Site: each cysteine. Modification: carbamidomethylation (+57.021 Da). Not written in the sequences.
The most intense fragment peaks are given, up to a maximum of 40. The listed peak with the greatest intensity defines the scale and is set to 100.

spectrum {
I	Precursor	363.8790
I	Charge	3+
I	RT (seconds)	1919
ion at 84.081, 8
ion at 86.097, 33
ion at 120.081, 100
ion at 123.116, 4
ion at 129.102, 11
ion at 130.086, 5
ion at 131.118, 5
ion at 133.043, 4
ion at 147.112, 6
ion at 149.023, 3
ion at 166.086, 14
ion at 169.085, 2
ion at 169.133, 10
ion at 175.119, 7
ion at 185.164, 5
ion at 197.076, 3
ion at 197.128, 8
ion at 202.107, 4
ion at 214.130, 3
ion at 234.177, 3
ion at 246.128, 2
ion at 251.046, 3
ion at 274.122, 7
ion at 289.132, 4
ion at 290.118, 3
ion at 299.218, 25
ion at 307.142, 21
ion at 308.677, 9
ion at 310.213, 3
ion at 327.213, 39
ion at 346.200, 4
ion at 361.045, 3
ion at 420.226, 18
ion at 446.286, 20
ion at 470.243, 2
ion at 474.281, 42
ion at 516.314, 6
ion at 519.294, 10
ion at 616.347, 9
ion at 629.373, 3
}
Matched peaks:
mz,ion
147.112,y1 +K
307.142,y2 +C
420.226,y3 +L
519.294,y4 +V
616.347,y5 +P
308.677,y5++
214.130,b2 +RG
327.213,b3 +I
474.281,b4 +F
129.102,y1-H2O
130.086,y1-NH3
289.132,y2-H2O
290.118,y2-NH3
299.218,a3
446.286,a4
169.133,internal PV-CO
197.128,internal PV
246.128,internal LC-CO
274.122,internal LC
310.213,internal PVL
470.243,internal PVLC
84.081,imm(K-NH3)
86.097,imm(L/I)
120.081,imm(F)
133.043,imm(C(cam))
Proposed peptides:
  RGIFPVLCK [0.99]
Mods: only the fixed ones
Chemical formula: C50H84N14O11S
Theoretical neutral mass: 1088.6165 Da
Explained intensity: 85%
Cleavages seen: 7 of 8
Protein: Pyruvate kinase PKM (PKM, P14618)
Order not shown by the fragments: R1-G2

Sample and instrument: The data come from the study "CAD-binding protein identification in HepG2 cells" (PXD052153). In terms of species, the sample is from Homo sapiens. The proteins had been digested by trypsin. Peptides were fragmented with HCD and the spectra were recorded on Q Exactive.